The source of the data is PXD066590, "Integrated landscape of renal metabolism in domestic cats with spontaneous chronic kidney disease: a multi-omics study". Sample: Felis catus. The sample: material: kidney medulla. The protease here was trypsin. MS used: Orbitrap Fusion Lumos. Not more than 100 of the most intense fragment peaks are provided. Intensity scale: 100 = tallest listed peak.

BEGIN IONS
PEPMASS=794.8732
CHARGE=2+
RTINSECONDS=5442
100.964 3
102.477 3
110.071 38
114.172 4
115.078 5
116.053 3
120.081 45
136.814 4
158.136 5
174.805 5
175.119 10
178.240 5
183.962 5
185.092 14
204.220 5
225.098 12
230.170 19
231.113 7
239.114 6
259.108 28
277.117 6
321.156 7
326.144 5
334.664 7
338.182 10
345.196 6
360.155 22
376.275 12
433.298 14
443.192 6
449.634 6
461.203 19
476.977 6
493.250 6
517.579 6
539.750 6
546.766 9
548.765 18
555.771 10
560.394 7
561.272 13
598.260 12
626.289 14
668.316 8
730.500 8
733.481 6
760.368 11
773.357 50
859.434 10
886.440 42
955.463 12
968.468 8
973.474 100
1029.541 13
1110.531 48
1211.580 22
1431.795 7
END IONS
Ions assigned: y1+ +R = 175.119, y2+ +Y = 338.182, y5+ +SSN = 626.289, y6+ +F = 773.357, y7+ +I = 886.440, y8+ +S = 973.474, y9+ +H = 1110.531, y9++ = 555.771, y10+ +T = 1211.580, b2+ +[+42.0106]-SF = 277.117, y2-NH3+ = 321.156, y8-H2O+ = 955.463, y9-H2O++ = 546.766, b2-H2O+ = 259.108, b3-H2O+ = 360.155, b4-H2O+ = 461.203, b5-H2O+ = 598.260, int(HS) = 225.098, int(TH) = 239.114, int(THS) = 326.144, imm(H) = 110.071, imm(F) = 120.081
Top candidate: [+42.0106]-SFTTHSIFSSNYR 99%
Molecular formula: C71H101N19O23
Precursor error: +0.0 ppm
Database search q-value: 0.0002
Protein match: IF rod domain-containing protein (KRT18, A0ABI8AM73)
Taxon: Felis catus